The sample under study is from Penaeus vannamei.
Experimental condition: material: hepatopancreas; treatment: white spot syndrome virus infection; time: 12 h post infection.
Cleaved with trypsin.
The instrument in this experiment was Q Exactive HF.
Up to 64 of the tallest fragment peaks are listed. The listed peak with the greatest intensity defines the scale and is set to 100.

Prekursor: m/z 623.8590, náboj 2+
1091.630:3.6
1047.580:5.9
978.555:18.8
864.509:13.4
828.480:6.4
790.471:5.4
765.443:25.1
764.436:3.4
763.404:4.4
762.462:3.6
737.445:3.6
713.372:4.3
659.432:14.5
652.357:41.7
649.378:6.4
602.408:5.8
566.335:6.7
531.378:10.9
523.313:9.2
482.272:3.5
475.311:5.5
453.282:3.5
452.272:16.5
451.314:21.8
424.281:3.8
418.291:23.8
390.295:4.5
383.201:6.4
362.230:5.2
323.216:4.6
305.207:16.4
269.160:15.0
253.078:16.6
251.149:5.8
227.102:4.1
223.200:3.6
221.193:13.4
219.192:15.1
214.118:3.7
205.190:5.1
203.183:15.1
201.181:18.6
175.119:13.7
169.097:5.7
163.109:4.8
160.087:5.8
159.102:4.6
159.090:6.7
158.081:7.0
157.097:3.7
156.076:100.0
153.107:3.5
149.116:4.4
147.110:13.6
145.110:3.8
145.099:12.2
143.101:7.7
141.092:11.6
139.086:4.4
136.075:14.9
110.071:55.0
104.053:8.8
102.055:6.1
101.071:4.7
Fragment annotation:
156.076 → y1 +H
269.160 → y2 +L
383.201 → y3 +N
482.272 → y4 +V
523.313 → b2 +(itraq8)-FA
652.357 → b3 +E
765.443 → b4 +I
864.509 → b5 +V
978.555 → b6 +N
1091.630 → b7 +L
251.149 → y2-H2O
424.281 → a1
737.445 → a4
214.118 → internal-VN
102.055 → Imm-E
110.071 → Imm-H
Plausible peptides:
1) (itraq8)-FAEIVNLH (high, 99%)
Modified residues: an iTRAQ 8-plex tag on the N-terminus
Calculated mass: 1245.7024 Da
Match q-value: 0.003
Organism: Penaeus vannamei
Neutral mass: 1245.703 Da
Specificity: one end was not made by the enzyme